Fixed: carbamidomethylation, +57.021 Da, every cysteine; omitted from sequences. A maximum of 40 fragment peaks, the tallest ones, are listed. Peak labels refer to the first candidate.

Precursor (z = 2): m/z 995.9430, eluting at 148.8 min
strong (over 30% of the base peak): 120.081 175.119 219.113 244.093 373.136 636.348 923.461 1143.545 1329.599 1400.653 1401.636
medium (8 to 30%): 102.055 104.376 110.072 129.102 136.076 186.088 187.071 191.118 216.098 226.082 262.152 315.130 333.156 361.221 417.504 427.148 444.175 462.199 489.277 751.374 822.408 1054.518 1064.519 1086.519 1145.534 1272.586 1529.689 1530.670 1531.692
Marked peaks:
mz,ion
175.119,y1 +R
262.152,y2 +S
361.221,y3 +V
489.277,y4 +Q
636.348,y5 +F
751.374,y6 +D
822.408,y7 +A
923.461,y8 +T
1086.519,y9 +Y
1143.545,y10 +G
1272.586,y11 +E
1329.599,y12 +G
1400.653,y13 +A
1529.689,y14 +E
219.113,b2 +FA
333.156,b3 +N
462.199,b4 +E
191.118,a2
186.088,internal-AN
187.071,internal-GE
216.098,internal-NE-CO
226.082,internal-NE-H2O
244.093,internal-NE
315.130,internal-ANE
373.136,internal-NEE
444.175,internal-ANEE
102.055,immonium E
120.081,immonium F
136.076,immonium Y
First choice: FANEEAGEGYTADFQVSR
Probability: 0.99
Elemental formula: C86H123N23O32
Theoretical neutral mass: 1989.8704 Da
Error: +0.5 ppm
Residues whose order the peaks leave open: F1-A2

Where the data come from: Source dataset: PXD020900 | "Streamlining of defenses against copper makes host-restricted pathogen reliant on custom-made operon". The material is from Bordetella bronchiseptica. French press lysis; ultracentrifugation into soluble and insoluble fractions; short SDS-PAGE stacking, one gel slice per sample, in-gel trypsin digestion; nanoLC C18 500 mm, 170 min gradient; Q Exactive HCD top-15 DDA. Recorded for this sample: material: cells; medium: Stainer-Scholte medium. The enzyme used for digestion was trypsin. Analysis was carried out on Q Exactive.